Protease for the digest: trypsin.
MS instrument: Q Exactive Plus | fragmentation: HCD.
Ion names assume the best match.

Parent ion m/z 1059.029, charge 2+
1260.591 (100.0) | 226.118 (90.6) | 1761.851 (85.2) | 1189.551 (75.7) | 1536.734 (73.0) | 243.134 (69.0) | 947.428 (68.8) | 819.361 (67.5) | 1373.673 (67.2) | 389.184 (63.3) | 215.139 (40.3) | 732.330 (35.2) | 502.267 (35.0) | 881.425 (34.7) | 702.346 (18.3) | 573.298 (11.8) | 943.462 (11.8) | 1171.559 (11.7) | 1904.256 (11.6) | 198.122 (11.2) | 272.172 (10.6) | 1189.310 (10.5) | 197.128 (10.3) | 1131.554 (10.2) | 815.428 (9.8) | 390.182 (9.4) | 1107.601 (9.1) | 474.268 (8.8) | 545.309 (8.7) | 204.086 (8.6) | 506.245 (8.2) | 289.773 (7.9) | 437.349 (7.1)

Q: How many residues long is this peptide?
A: Its length is 18 residues.

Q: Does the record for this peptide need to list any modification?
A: No modification to report.

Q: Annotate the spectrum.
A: PQ-CO internal (198.12); a_2 (215.14); PQ internal (226.12); b_2 (243.13); PQY internal (389.18); IPQY internal (502.27); y_4 (506.25); PQYLAE internal (702.35); y_6 (732.33); y_7 (819.36); y_15++ (881.43); y_8 (947.43); y_10 (1189.55); y_11 (1260.59); y_12 (1373.67); y_13 (1536.73); y_15 (1761.85)

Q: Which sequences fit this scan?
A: {"ELIPQYLAELQSPEEMAR": "99%"}

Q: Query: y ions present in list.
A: y4, y6, y7, y8, y10, y11, y12, y13 and y15.

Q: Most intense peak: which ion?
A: Identity of m/z 1260.591: y_11 - the last 11 residues (AELQSPEEMAR), charge 1+.